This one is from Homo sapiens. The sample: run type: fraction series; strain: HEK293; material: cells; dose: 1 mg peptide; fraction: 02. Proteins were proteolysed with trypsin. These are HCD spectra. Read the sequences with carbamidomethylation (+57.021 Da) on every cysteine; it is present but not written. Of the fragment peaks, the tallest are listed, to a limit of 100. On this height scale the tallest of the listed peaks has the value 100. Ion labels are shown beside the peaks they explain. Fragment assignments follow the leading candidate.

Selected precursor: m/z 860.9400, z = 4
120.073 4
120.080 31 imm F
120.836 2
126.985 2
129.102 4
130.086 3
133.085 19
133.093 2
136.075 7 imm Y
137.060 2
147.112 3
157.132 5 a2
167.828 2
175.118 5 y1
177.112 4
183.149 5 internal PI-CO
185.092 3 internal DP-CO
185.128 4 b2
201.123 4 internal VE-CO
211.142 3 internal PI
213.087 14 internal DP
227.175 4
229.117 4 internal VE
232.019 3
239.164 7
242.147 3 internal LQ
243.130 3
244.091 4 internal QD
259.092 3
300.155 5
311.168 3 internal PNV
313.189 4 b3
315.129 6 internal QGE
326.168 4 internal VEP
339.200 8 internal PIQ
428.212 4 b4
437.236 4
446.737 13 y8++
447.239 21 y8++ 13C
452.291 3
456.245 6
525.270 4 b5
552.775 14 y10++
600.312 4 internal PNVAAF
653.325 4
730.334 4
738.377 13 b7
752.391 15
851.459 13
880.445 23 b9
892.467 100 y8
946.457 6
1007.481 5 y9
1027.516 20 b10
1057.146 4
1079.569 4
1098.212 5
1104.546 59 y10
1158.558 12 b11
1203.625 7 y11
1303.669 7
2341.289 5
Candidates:
1. ALQDPNVAAFMVEPIQGEAGVVVPDPGYLMGVR via the M+1 peak: probable, 90%
Modifications: none; Molecular formula: C154H243N39O46S2; Theoretical neutral mass: 3438.7316 Da; Cleavages seen: 13 of 32; Protein's organism: Homo sapiens; Measured neutral mass: 3439.731 Da (M+1 peak)